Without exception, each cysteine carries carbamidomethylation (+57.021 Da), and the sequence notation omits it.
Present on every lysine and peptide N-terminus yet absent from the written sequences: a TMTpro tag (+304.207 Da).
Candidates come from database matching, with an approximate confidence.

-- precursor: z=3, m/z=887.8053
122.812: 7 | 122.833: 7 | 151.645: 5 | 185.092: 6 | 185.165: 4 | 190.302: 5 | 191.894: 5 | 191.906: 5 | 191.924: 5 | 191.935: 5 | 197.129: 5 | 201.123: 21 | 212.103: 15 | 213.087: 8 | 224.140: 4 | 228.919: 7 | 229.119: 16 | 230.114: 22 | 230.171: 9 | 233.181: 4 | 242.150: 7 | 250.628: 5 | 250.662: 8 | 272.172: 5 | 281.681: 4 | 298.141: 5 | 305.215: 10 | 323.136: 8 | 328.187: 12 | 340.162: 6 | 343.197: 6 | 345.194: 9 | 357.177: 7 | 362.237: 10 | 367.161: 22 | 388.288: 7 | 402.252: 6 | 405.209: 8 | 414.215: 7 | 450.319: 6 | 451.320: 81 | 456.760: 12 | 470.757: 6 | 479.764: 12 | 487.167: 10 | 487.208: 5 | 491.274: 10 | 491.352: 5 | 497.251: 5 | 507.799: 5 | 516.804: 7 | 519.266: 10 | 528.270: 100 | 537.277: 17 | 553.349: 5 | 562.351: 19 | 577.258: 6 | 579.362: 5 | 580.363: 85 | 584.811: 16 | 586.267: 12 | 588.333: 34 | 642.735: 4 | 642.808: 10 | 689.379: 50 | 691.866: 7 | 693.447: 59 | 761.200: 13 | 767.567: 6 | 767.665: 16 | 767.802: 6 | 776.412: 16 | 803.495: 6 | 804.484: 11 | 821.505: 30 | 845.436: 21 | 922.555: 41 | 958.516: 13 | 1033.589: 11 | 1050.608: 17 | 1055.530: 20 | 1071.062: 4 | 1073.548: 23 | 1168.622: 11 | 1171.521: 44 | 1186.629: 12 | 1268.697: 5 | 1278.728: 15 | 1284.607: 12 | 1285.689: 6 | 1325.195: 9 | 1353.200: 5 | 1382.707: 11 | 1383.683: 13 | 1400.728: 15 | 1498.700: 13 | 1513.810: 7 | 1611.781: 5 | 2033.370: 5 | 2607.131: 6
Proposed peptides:
#1 GPETSS[Phospho]LDLVDIQTQLEK (98%)
Formula: C100[13C]14H192N23[15N]4O42P | Calculated mass: 2660.3807 Da | Precursor error: +5.0 ppm | Observed mass: 2660.394 Da
Peak identities:
y1+ +K	451.320
y2+ +E	580.363
y3+ +L	693.447
y4+ +Q	821.505
y5+ +T	922.555
y6+ +Q	1050.608
y8+ +DI	1278.728
b1+ +G	362.237
b3+ +PE	588.333
b4+ +T	689.379
b5+ +S	776.412
b8+ +S[Phospho]LD	1171.521
b9+ +L	1284.607
b10+ +V	1383.683
b11+ +D	1498.700
b12+ +I	1611.781
y2-H2O+	562.351
y2-H2O++	281.681
y4-H2O+	803.495
y4-NH3+	804.484
y4-H2O++	402.252
y6-NH3+	1033.589
y6-H2O++	516.804
b6-H3PO4+	845.436
b7-H3PO4+	958.516
b8-H3PO4+	1073.548
b9-H3PO4+	1186.629
b10-H3PO4+	1285.689
b11-H3PO4+	1400.728
b12-H3PO4+	1513.810
LD-CO internal	201.123
QT-H2O internal	212.103
LD internal	229.119
QT internal	230.114
IQ internal	242.150
DLV internal	328.187
IQT internal	343.197
DIQ internal	357.177
tag ion	305.215

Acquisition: The sample material stems from Mus musculus. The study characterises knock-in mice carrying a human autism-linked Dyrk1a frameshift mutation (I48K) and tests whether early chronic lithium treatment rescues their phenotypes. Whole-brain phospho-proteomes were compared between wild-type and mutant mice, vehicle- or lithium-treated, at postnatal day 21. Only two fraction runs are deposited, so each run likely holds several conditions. The sample: material: whole brain; time: postnatal day 21; extract: phosphopeptide immunoaffinity enrichment. Peptides were produced with trypsin as the protease. Note that the data were acquired on Orbitrap Fusion with HCD fragmentation.